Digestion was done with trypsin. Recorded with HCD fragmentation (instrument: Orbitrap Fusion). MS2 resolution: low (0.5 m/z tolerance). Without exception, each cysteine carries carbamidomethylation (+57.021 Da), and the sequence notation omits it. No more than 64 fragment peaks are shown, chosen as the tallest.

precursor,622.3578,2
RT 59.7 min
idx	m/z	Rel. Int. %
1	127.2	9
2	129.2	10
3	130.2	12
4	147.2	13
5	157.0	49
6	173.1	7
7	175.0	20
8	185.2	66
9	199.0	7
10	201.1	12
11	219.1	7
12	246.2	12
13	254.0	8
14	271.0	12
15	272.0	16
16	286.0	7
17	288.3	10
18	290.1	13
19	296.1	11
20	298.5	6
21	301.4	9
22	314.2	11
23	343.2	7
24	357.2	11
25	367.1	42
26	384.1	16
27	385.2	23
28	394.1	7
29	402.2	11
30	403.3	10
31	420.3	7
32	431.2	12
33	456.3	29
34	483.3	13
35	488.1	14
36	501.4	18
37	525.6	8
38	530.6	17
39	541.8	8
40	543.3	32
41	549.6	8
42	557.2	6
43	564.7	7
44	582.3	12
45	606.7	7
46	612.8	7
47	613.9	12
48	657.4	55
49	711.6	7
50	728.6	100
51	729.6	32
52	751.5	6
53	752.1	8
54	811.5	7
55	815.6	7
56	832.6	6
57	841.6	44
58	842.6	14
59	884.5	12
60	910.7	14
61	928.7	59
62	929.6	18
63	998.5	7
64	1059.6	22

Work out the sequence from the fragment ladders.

In neutral form, the 2+ precursor at m/z 622.3578 has a mass of 1242.701 Da.

y series, reading in from the C-terminus, initial value water plus a proton (19.018):
y1 147.2: +128.2 = K/Q
y2 246.2: +99.0 = V
y4 456.3: +210.1 = tentatively L/I + P, order unknown
y5 543.3: +87.0 = S
y6 657.4: +114.1 = N
y7 728.6: +71.2 = A
y8 841.6: +113.0 = L/I
y9 928.7: +87.1 = S
y10 1059.6: +130.9 = M
Difference between MH+ and the last y ion: 184.1 = tentatively A + L/I, or P + S, order unknown

b series read N-terminus first; origin at a proton (1.007):
b2 185.2: +184.2 = tentatively A + L/I, or P + S, order unknown
b4 403.3: +218.1 = tentatively A + F, or A + M(+15.99), or M + S, order unknown
b(n) 998.5: +595.2 = a stretch that the mass alone does not identify
The whole peptide (MH+ - H2O) lies 227.2 above the last b ion, matching tentatively A + R, or K/Q + V, or L/I + N, order unknown

Together the steps give {184.2}MSLANS{210.1}V(K/Q), with each open stretch written as its mass. Mass does not tell L from I, so L stands for either.

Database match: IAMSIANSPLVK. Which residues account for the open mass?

184.2: IA, 184.121 by calculation
210.1: PL, 210.137 by calculation
Whole peptide: calculated 1242.701 Da, measured 1242.701.

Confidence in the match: secure
Peaks accounted for:
728.6 → y7
185.2 → b2
928.7 → y9
657.4 → y6
157.0 → a2
841.6 → y8
543.3 → y5
729.6 → y7 13C
456.3 → y4
385.2 → b4-H2O
1059.6 → y10
929.6 → y9 13C
530.6 → y10²⁺
842.6 → y8 13C
147.2 → y1
246.2 → y2
288.3 → a3
403.3 → b4
998.5 → b10
711.6 → y7-NH3